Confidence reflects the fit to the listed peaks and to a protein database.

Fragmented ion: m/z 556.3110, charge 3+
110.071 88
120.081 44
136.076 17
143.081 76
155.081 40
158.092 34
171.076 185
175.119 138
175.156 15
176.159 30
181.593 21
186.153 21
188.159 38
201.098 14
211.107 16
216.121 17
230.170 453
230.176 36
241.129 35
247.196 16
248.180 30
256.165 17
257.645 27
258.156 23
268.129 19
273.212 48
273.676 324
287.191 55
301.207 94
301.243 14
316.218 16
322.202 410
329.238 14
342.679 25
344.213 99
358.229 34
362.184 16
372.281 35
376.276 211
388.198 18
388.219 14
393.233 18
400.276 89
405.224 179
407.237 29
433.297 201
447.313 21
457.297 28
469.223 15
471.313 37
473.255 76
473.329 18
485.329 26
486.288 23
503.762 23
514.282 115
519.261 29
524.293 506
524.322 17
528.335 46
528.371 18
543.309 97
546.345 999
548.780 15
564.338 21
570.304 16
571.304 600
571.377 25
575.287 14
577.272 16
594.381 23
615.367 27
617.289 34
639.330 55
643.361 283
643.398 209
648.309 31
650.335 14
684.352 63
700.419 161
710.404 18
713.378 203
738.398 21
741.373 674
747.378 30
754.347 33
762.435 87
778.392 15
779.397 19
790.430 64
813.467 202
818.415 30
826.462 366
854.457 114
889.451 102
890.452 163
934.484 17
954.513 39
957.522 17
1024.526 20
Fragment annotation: 376.276: y1 +K(+229.16) | 433.297: y2 +G | 546.345: y3 +P(+15.99) | 273.676: y3²⁺ | 643.398: y4 +P | 322.202: y4²⁺ | 700.419: y5 +G | 813.467: y6 +P(+15.99) | 407.237: y6²⁺ | 287.191: b1 +(+229.16)-G | 344.213: b2 +G | 514.282: b4 +P(+15.99)G | 571.304: b5 +G | 684.352: b6 +P(+15.99) | 741.373: b7 +G | 854.457: b8 +L | 1024.526: b10 +P(+15.99)G | 528.335: y3-H2O | 316.218: a2 | 486.288: a4 | 543.309: a5 | 713.378: a7 | 826.462: a8 | 143.081: int. GP(+15.99)-CO | 155.081: int. GP | 171.076: int. GP(+15.99) | 211.107: int. PP(+15.99) | 268.129: int. P(+15.99)GP | 230.170: whole tag
Leading candidate: (+229.16)-GGP(+15.99)GGP(+15.99)GLP(+15.99)GPP(+15.99)GK(+229.16)
P(correct): 75%
Lower-ranked matches: none close

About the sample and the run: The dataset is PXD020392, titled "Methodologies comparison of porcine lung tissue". Species sampled: Sus scrofa domesticus. Sample conditions: material: lung tissue; tmt mix: control and hydrogen sulfide inhalation lung samples; fraction: fraction 4. Digest: trypsin. The mass spectrometer used was Orbitrap Fusion Lumos, with HCD as the fragmentation method.